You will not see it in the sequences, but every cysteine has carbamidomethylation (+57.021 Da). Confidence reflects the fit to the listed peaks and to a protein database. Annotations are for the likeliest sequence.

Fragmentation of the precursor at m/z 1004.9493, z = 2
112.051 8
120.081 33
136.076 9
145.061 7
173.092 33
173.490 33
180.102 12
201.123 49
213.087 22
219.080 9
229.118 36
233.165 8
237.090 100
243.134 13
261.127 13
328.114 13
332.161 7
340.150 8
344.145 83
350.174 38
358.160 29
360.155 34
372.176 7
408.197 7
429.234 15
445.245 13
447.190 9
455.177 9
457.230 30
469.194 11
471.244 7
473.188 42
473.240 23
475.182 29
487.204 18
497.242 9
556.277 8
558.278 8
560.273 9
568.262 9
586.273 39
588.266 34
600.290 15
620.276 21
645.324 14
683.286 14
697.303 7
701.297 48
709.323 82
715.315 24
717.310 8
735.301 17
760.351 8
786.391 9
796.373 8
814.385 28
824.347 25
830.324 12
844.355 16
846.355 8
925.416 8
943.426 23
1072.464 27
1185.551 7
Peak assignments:
237.090,y2 +M[+15.9949]A
350.174,y3 +I
497.242,y4 +F
709.323,y6 +PD
824.347,y7 +D
229.118,b2 +DI
344.145,b3 +D
457.230,b4 +I
586.273,b5 +E
701.297,b6 +D
814.385,b7 +L
943.426,b8 +E
1072.464,b9 +E
1185.551,b10 +L
173.092,y2-CH4SO
219.080,y2-H2O
645.324,y6-CH4SO
760.351,y7-CH4SO
568.262,b5-H2O
683.286,b6-H2O
796.373,b7-H2O
925.416,b8-H2O
201.123,a2
429.234,a4
558.278,a5
786.391,a7
213.087,int(DP)
243.134,int(IE)
261.127,int(IM[+15.9949])
328.114,int(DPD)
340.150,int(DIE-H2O)
358.160,int(DIE)
360.155,int(PDF)
372.176,int(LEE)
408.197,int(FIM[+15.9949])
471.244,int(IDIE)
473.188,int(DIED)
473.240,int(PDFI)
475.182,int(DPDF)
487.204,int(EDLE)
620.276,int(PDFIM[+15.9949])
120.081,immonium F
Possible peptides:
1. DIDIEDLEELDPDFIM[+15.9949]A - 0.99
PTMs: oxidation on M16
Calculated monoisotopic mass: 2007.8871 Da
Error: -1.5 ppm
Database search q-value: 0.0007
Protein's organism: Homo sapiens
Measured neutral mass: 2007.884 Da

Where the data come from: Taxonomy: Homo sapiens. Sample conditions: strain: SH-SY5Y; material: conditioned culture medium (secretome); genotype: wild type; medium: serum-free RPMI. The protease used was trypsin. Instrument = Orbitrap Fusion; fragmentation = HCD.